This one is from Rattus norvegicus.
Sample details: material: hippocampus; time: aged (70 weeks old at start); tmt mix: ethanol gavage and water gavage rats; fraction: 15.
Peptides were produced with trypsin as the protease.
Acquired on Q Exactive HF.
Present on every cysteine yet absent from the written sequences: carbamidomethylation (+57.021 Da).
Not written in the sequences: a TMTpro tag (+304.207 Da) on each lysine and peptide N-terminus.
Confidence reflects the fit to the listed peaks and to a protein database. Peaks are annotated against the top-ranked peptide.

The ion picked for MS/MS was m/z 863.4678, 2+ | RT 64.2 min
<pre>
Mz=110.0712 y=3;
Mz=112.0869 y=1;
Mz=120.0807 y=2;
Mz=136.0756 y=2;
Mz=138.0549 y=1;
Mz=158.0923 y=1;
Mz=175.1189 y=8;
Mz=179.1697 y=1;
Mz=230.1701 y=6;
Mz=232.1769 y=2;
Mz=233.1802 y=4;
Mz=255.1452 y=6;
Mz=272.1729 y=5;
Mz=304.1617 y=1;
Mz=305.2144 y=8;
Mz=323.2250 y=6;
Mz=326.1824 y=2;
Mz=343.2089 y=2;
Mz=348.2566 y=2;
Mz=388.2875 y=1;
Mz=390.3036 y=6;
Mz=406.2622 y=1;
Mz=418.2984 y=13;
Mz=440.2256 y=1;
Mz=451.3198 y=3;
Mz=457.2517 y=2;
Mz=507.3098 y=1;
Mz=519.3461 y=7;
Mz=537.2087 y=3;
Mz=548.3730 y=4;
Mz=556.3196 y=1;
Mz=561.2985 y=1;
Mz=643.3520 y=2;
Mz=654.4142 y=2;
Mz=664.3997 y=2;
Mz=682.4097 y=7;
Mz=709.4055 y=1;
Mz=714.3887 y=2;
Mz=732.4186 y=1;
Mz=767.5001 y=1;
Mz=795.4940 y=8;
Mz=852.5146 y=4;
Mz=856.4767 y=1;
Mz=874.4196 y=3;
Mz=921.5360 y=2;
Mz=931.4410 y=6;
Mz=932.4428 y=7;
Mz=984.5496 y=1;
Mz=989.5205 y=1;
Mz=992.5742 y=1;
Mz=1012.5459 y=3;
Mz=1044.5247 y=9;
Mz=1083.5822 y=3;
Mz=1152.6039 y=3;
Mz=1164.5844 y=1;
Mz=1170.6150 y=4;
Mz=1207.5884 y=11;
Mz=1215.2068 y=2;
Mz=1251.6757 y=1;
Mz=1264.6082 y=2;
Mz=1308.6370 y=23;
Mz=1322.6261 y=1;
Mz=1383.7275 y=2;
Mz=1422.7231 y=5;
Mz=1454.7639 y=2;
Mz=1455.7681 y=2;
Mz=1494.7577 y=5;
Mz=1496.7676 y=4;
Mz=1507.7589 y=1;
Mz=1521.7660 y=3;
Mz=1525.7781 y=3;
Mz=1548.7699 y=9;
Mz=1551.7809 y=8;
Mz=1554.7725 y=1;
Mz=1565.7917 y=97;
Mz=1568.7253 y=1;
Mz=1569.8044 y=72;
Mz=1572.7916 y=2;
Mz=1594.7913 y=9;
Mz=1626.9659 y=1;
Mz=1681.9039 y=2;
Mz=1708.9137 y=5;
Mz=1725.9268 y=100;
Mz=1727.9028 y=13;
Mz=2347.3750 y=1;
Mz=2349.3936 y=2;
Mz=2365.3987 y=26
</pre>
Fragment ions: [(112.0869, "immonium R-NH3"), (136.0756, "immonium Y"), (158.0923, "y1-NH3"), (175.1189, "y1"), (255.1452, "y2-NH3"), (272.1729, "y2"), (305.2144, "cleaved tag"), (326.1824, "y3-NH3"), (343.2089, "y3"), (390.3036, "a1"), (418.2984, "b1"), (440.2256, "y4-NH3"), (457.2517, "y4"), (519.3461, "b2"), (556.3196, "y5"), (643.3520, "y6"), (654.4142, "a3"), (664.3997, "b3-H2O"), (682.4097, "b3"), (714.3887, "y7"), (767.5001, "a4"), (795.4940, "b4"), (852.5146, "b5"), (874.4196, "y8"), (931.4410, "y9"), (932.4428, "y9 13C"), (984.5496, "a6"), (1012.5459, "b6"), (1044.5247, "y10"), (1083.5822, "b7"), (1152.6039, "b8-H2O"), (1170.6150, "b8"), (1207.5884, "y11"), (1251.6757, "b9-H2O"), (1308.6370, "y12"), (1383.7275, "b10"), (1454.7639, "b11"), (1455.7681, "b11 13C"), (1725.9268, "p")]
Peptide matches:
- LTYLGCASVNAPR [99%]
Mods: only the fixed ones; Elemental formula: C69[13C]7H125N19[15N]2O22S; Theoretical neutral mass: 1724.9204 Da; Precursor error: +0.4 ppm; Explained intensity: 45%; Measured neutral mass: 1724.921 Da; Residues the ladder does not order: none